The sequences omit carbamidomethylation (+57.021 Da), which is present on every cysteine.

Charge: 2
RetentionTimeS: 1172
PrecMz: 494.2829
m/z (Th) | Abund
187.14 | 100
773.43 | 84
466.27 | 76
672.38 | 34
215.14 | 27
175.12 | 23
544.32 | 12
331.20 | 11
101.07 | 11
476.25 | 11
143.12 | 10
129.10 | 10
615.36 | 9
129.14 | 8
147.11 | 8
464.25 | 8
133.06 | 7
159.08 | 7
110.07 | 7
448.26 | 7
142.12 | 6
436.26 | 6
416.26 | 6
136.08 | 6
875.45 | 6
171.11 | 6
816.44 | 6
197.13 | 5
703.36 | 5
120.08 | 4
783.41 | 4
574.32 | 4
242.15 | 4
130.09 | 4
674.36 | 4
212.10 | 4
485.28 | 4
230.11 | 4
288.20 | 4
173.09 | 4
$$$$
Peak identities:
- Q immonium, 101.07
- int. TG, 159.08
- y1, 175.12
- a2, 187.14
- b2-H2O, 197.13
- int. TGA-H2O, 212.10
- b2, 215.14
- int. TGA, 230.11
- int. QL, 242.15
- y2, 288.20
- y3, 416.26
- parent-H2O 2+, 485.28
- y4, 544.32
- y5, 615.36
- y6, 672.38
- y7, 773.43
Rank 1: TLTGAQQLR
Match confidence: 99%
Runners-up: -
Modified residues: none; Error: +0.4 ppm; Matched intensity: 60%; Backbone bonds with an ion: 7 of 8; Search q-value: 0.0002; Neutral mass: 986.551 Da

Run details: Species in the dataset: Homo sapiens and Mycobacterium tuberculosis H37Rv. Recorded for this sample: material: exhaled breath condensate; extract: total protein, trypsin digest. Peptides were generated by digestion with trypsin. The instrument used was Q Exactive HF-X.